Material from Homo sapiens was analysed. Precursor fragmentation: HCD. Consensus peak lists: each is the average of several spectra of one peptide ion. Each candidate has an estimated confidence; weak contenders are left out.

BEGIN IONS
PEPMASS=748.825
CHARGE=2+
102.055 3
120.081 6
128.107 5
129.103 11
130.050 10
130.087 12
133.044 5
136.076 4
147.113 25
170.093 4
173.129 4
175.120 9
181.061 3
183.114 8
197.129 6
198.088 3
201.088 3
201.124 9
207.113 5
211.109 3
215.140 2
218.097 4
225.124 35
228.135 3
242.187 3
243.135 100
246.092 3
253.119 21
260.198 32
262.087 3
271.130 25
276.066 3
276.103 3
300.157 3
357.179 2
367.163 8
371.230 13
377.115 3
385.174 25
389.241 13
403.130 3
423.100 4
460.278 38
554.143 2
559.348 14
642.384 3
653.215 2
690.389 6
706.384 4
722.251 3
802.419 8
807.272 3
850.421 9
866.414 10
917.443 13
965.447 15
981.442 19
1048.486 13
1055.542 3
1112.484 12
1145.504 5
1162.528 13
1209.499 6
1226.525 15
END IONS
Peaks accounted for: y1 (147.113) | y2 (260.198) | y3 (389.241) | y4 (460.278) | y5 (559.348) | y6 (690.389) | y7 (850.421) | y8 (965.447) | y9 (1112.484) | y10 (1226.525) | b2 (271.130) | b3 (385.174) | b6 (807.272) | y1-H2O (129.103) | y1-NH3 (130.087) | y2-H2O (242.187) | y3-H2O (371.230) | y9-CH4SO (1048.486) | y10-CH4SO (1162.528) | y10-NH3 (1209.499) | b2-H2O (253.119) | b3-H2O (367.163) | a1 (130.050) | a2 (243.135) | a3 (357.179) | internal AE (201.088) | internal LN (228.135) | internal NM(ox) (262.087) | internal DC(cam) (276.066) | internal VAE (300.157) | internal NM(ox)D (377.115) | internal M(ox)DC(cam) (423.100) | internal M(ox)DC(cam)M (554.143) | E immonium (102.055) | C(cam) immonium (133.044)
Ranking:
#1 (ac)-DLNM(ox)DC(cam)MVAEIK, toss-up
#2 (ac)-DLNMDC(cam)M(ox)VAEIK, long shot